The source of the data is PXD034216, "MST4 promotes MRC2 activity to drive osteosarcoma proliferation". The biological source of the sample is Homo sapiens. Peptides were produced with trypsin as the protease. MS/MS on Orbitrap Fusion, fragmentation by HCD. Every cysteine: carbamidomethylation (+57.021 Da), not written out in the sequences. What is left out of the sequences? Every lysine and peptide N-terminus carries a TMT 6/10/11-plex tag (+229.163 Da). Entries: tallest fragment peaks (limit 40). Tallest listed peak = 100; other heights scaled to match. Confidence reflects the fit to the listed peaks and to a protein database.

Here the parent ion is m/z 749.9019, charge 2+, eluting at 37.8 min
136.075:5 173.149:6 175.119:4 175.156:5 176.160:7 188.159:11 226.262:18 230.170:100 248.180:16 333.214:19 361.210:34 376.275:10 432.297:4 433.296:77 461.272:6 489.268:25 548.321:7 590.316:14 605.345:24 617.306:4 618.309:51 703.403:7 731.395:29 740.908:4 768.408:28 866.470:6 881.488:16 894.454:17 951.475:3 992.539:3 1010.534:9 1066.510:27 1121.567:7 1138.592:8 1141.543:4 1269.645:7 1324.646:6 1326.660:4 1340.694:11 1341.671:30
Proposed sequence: MQELYGDGK
Conf.: secure
Mods: only the fixed ones | Share of listed intensity explained: 78% | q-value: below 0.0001 | Taxon: Homo sapiens | Measured neutral mass: 1497.789 Da | Residues whose order the peaks leave open: none
Identified fragments: 136.075: imm. Y, 230.170: whole tag, 333.214: a1, 361.210: b1, 376.275: y1, 433.296: y2, 461.272: a2, 489.268: b2, 548.321: y3, 590.316: a3, 605.345: y4, 618.309: b3, 703.403: a4, 731.395: b4, 768.408: y5, 881.488: y6, 894.454: b5, 951.475: b6, 1010.534: y7, 1066.510: b7, 1121.567: y8-NH3, 1138.592: y8